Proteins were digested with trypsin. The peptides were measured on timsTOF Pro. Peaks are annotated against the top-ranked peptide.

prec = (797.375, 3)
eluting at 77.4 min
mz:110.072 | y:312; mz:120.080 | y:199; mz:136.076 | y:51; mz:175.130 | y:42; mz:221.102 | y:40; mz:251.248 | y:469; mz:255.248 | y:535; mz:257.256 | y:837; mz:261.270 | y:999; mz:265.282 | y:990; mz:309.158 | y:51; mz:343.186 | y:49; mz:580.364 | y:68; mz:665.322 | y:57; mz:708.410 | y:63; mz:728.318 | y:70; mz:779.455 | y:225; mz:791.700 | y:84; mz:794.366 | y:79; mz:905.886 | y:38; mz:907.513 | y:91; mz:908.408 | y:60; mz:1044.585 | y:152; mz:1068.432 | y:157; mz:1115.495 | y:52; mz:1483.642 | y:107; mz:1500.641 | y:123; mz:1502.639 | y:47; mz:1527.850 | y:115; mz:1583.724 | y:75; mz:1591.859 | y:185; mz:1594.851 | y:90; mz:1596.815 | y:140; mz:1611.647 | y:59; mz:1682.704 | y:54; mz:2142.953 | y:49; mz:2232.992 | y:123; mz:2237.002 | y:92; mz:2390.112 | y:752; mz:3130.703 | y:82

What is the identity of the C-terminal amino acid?
Lysine (K).

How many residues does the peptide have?
14 residues long.

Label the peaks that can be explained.
y2 (580.364), y3 (708.410), y4 (779.455), y5 (907.513), y6 (1044.585), b3 (665.322), b4 (794.366), b5 (908.408), b6 (1068.432), b10 (1611.647), b11 (1682.704), b12^2 (905.886), precursor-NH3^3 (791.700), precursor (2390.112), Imm-H (110.072), Imm-F (120.080)

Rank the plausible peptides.
1) [TMTpro]-C[Carbamidomethyl]AEENC[Carbamidomethyl]FMHQAQEK[TMTpro] (near certain, 99%)

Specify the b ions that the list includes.
b3, b4, b5, b6, b10, b11 and b12.

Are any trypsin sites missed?
No missed cleavages.

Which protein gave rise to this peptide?
Complement C3 (C3, A0A8C2LJN1), residues 1516 to 1529; number of other genes with the same peptide: 1.